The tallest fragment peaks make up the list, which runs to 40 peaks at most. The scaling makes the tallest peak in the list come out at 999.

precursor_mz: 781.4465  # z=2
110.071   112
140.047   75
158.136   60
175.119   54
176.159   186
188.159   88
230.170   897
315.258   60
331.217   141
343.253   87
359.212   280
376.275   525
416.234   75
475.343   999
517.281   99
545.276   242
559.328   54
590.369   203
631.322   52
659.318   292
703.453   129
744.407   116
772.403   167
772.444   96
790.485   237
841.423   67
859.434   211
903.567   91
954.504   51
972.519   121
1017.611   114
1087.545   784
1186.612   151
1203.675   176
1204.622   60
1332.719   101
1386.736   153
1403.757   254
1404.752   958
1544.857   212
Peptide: [TMT6plex]-EGENLSLDVK[TMT6plex]
Posterior probability: 99%
PTMs: a TMT 6/10/11-plex tag on the N-terminus and a TMT 6/10/11-plex tag on K10 | Elemental formula: C62[13C]8H118N14[15N]2O23 | Calculated monoisotopic mass: 1560.8765 Da | Share of listed intensity explained: 72% | Backbone bonds with an ion: 9 of 9 | Protein: Ig-like domain-containing protein (NEMVEDRAFT_v1g80630, A7RGL3) | Location: 127-136 | Protein's organism: Nematostella vectensis | Observed mass: 1560.878 Da | Stretches of unproven order: none
Peak annotations: 230.17 [tag ion]; 331.22 [a1]; 359.21 [b1]; 376.28 [y1]; 416.23 [b2]; 475.34 [y2]; 517.28 [a3]; 545.28 [b3]; 590.37 [y3]; 631.32 [a4]; 659.32 [b4]; 703.45 [y4]; 744.41 [a5]; 772.40 [b5]; 772.44 [precursor-H2O²⁺]; 790.49 [y5]; 841.42 [b6-H2O]; 859.43 [b6]; 903.57 [y6]; 954.50 [b7-H2O]; 972.52 [b7]; 1017.61 [y7]; 1087.55 [b8]; 1186.61 [b9]; 1203.68 [y9]

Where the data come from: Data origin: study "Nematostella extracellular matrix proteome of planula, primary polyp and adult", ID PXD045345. Species sampled: Nematostella vectensis. Recorded for this sample: material: decellularized mesoglea (extracellular matrix). Enzyme used for proteolysis: trypsin. The instrument in this experiment was Q Exactive.